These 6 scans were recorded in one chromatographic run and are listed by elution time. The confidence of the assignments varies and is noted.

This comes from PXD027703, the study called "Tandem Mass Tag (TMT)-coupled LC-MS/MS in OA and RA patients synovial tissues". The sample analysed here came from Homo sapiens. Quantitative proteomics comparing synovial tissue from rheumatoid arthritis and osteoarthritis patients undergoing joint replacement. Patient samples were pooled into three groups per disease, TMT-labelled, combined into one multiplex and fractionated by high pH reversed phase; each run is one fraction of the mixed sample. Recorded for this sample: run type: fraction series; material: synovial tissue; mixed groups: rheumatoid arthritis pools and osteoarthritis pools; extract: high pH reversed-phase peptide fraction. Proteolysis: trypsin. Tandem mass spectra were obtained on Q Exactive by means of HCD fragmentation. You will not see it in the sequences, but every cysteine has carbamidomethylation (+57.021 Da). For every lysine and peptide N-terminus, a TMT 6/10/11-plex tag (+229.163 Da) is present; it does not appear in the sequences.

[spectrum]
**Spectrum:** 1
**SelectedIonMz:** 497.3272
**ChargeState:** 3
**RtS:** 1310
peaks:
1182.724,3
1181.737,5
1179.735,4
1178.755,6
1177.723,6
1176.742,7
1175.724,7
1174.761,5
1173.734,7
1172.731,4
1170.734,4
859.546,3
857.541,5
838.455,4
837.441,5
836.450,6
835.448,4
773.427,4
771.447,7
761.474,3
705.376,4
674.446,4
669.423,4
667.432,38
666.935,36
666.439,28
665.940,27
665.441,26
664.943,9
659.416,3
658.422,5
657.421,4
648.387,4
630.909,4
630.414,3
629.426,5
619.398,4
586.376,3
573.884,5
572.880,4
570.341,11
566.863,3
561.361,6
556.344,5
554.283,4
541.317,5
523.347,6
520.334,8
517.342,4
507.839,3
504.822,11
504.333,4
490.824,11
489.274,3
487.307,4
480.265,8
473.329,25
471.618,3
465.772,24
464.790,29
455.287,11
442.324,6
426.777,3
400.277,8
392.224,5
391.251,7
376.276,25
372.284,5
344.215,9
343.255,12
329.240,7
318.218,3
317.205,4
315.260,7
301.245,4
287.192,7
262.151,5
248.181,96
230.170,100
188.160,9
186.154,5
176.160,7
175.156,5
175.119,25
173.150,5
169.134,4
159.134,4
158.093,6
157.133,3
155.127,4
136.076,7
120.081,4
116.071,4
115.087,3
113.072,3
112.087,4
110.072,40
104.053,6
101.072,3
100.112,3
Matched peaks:
230.170 whole tag
344.215 b1
376.276 y1
517.342 y6++
520.334 y3
573.884 y7++
619.398 y4
Putative peptide: NLGKVGSK
Assignment confidence: possible

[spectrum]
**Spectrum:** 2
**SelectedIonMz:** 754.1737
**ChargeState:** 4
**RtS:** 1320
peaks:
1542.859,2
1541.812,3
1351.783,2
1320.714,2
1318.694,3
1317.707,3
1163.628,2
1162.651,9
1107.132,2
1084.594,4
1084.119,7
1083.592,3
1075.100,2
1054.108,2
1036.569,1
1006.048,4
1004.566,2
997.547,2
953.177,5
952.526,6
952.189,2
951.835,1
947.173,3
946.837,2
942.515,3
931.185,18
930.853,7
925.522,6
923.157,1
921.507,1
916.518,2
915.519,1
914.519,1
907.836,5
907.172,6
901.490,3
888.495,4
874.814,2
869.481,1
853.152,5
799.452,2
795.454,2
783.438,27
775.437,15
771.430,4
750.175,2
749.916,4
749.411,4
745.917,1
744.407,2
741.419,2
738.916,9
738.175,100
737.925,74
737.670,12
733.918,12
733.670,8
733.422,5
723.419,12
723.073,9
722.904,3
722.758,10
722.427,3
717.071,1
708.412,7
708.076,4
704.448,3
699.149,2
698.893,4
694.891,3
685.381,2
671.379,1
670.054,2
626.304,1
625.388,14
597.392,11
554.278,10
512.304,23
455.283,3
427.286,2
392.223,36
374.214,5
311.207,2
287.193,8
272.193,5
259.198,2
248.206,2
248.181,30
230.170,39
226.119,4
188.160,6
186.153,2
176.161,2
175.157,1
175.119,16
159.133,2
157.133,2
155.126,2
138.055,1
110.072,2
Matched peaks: none
Putative peptide: no reliable match

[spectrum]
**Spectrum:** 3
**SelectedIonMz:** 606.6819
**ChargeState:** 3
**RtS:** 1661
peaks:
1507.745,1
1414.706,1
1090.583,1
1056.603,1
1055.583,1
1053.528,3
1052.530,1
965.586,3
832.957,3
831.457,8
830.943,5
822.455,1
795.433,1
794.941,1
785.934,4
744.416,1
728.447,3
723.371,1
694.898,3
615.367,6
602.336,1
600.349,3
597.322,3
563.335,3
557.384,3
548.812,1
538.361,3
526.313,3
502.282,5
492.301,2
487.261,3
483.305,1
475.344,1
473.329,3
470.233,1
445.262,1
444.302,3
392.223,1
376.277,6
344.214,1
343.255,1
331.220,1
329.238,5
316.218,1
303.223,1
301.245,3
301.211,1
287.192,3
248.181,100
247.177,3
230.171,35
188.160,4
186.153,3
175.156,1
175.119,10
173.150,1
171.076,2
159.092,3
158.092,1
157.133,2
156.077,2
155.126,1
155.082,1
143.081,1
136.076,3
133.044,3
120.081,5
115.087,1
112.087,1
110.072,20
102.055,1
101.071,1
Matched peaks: none
Putative peptide: unidentified

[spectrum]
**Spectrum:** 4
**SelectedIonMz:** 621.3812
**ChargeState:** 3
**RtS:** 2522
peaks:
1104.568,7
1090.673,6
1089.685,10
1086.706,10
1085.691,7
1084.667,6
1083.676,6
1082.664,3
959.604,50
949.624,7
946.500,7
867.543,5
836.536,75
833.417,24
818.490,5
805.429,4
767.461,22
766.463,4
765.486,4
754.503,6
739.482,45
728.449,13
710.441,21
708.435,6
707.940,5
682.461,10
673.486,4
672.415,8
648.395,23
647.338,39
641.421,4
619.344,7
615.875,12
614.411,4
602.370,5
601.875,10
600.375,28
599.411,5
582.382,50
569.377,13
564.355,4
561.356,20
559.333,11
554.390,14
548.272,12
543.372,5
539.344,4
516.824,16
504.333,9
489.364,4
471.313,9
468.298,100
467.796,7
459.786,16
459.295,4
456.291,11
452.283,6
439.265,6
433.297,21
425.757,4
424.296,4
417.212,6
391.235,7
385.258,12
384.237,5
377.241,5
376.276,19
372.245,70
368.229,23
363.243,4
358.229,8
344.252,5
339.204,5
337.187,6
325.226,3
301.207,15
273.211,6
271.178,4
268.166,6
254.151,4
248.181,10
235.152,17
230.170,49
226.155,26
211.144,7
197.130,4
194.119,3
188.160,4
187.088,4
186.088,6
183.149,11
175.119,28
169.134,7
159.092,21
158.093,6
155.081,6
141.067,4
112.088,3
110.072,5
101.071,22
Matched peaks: none
Putative peptide: no confident match

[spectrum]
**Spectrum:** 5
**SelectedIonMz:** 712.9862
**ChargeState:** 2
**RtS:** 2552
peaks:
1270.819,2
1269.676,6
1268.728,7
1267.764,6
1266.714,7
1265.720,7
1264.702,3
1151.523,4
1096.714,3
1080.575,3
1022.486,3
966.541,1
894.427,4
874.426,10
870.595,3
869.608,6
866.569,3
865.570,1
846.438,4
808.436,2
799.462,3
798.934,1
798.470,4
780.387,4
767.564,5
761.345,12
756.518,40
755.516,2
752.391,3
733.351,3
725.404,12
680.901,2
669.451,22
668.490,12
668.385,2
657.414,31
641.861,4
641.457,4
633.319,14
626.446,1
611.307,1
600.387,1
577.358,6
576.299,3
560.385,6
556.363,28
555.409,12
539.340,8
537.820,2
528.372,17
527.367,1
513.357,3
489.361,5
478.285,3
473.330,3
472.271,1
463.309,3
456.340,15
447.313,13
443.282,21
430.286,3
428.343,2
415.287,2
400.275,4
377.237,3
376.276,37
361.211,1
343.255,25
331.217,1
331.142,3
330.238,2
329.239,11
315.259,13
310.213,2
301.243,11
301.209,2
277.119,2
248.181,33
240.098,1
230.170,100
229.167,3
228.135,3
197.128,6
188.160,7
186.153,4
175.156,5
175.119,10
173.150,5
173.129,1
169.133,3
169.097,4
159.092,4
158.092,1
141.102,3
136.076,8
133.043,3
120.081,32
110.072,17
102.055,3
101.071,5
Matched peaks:
230.170 whole tag
301.243 a1
310.213 int IPV
329.239 b1
330.238 y4++
376.276 y1
415.287 a2
430.286 y2-NH3
443.282 b2
447.313 y2
528.372 a3
539.340 b3-NH3
556.363 b3
641.457 y4-H2O
669.451 b4
756.518 y5
865.570 b6
869.608 y6
Putative peptide: VNIIPVIAK
Assignment confidence: probable
Matched intensity: 41%

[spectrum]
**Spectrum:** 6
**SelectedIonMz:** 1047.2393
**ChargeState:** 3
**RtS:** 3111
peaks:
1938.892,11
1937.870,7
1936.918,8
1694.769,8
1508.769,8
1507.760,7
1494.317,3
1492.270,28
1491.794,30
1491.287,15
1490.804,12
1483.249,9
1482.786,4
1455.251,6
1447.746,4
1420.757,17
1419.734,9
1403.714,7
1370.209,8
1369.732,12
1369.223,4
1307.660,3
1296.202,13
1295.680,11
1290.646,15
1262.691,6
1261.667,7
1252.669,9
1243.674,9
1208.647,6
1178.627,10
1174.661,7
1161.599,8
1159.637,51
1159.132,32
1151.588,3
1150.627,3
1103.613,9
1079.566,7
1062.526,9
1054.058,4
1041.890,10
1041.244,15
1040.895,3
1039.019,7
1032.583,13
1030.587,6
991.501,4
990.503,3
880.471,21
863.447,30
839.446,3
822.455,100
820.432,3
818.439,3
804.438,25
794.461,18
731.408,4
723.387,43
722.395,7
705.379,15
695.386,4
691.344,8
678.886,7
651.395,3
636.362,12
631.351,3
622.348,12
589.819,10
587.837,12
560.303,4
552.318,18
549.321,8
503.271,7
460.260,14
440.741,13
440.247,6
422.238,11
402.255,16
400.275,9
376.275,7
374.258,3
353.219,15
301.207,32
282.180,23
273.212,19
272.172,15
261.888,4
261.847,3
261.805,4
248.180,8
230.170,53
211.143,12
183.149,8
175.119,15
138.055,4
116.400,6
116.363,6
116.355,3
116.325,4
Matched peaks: none
Putative peptide: no reliable match
Several fragments fit a peptide of similar m/z: ATFSSVPLAASISAVSLEVAQPGPSNRPR, 3+, precursor 1046.91. Ions: y1 175.119, y2 272.172, b2 402.255, b3 549.321, b5 723.387, b6 822.455, y8 880.471, y10 1079.566, b10 1174.661, y13 1420.757